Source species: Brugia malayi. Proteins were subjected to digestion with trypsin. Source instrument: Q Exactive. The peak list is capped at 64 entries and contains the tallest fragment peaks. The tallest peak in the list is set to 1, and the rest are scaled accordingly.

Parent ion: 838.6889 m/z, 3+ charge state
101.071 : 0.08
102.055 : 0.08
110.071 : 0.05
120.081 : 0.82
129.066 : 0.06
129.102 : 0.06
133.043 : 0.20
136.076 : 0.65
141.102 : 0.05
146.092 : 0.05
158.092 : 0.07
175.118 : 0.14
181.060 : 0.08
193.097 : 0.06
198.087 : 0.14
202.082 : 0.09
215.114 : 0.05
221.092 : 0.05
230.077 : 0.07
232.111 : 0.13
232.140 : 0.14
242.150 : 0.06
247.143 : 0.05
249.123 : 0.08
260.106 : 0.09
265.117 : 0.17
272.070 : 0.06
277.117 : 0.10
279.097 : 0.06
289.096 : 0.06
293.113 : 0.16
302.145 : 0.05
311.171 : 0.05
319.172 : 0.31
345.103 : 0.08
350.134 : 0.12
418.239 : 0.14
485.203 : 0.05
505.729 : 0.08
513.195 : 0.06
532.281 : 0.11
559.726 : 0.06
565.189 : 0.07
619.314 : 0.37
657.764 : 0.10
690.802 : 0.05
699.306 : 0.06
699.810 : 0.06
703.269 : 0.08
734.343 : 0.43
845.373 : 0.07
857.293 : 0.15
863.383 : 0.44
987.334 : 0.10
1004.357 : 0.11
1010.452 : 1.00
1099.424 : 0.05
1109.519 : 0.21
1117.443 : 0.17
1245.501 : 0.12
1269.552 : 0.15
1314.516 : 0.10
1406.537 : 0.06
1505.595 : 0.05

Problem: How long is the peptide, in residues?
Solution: Its length is 21 residues.

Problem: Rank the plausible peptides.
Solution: YEGYDNDFIQC[+57.0215]VFEDSNVSGR
Posterior probability: 0.99

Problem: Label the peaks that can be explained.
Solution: y1 = 175.118, y2 = 232.140, y3 = 319.172, y4 = 418.239, y5 = 532.281, y6 = 619.314, y7 = 734.343, y8 = 863.383, y9 = 1010.452, y9++ = 505.729, y10 = 1109.519, y11 = 1269.552, y12++ = 699.306, b2 = 293.113, b3 = 350.134, b4 = 513.195, b7 = 857.293, b8 = 1004.357, b9 = 1117.443, b10 = 1245.501, y1-NH3 = 158.092, y2-NH3 = 215.114, y3-NH3 = 302.145, y8-H2O = 845.373, b8-NH3 = 987.334, b9-H2O = 1099.424, a2 = 265.117, a4 = 485.203, internal GY-CO = 193.097, internal SN = 202.082, internal GY = 221.092, internal DN = 230.077, internal C[+57.0215]V-CO = 232.111, internal IQ = 242.150, internal VF = 247.143, internal FE-CO = 249.123, internal C[+57.0215]V = 260.106, internal FE = 277.117, internal YD = 279.097, internal QC[+57.0215] = 289.096, internal DND = 345.103, immonium Q = 101.071, immonium E = 102.055, immonium F = 120.081, immonium C(cam) = 133.043, immonium Y = 136.076, y12++ isotope = 699.810